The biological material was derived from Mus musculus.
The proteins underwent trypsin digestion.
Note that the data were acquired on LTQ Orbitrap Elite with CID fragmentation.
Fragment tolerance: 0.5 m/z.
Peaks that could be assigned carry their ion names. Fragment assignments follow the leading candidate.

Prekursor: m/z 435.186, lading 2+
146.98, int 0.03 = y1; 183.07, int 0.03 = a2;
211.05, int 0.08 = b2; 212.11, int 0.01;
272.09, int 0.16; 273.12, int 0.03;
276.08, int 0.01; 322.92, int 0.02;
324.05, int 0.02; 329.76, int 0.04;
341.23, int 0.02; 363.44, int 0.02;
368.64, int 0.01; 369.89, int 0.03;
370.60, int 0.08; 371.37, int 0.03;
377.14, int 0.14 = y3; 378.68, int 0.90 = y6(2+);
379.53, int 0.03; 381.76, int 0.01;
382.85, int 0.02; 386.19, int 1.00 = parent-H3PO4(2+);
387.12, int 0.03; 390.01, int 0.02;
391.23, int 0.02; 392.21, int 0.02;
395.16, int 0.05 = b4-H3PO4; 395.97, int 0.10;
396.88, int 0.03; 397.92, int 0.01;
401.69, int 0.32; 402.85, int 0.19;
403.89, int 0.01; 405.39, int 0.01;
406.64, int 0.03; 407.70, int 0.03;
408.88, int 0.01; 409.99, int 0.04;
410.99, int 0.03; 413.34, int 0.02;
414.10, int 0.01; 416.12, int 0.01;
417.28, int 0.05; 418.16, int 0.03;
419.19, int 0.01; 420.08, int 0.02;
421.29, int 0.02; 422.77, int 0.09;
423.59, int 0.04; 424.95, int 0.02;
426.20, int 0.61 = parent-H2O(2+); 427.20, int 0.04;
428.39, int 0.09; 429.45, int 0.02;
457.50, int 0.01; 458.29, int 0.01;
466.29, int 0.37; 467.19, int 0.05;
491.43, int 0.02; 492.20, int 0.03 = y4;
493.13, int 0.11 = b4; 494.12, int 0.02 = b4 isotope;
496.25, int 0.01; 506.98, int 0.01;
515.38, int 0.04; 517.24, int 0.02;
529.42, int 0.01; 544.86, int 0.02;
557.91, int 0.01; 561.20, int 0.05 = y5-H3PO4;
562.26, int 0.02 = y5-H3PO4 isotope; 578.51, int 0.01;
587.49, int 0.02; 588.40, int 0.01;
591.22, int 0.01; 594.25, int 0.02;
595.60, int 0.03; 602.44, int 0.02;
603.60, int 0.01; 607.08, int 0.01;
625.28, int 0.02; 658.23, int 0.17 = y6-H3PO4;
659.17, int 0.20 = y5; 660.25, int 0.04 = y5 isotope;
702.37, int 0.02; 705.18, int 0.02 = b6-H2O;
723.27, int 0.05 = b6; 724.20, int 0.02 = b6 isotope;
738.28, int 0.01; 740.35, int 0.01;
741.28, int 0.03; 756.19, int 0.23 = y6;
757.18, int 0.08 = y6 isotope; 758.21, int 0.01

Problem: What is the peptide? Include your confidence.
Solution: LPS(+79.97)DTEK (99%)

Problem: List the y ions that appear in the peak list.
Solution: y1, y3, y4, y5 and y6.

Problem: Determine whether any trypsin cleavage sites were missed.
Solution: None present.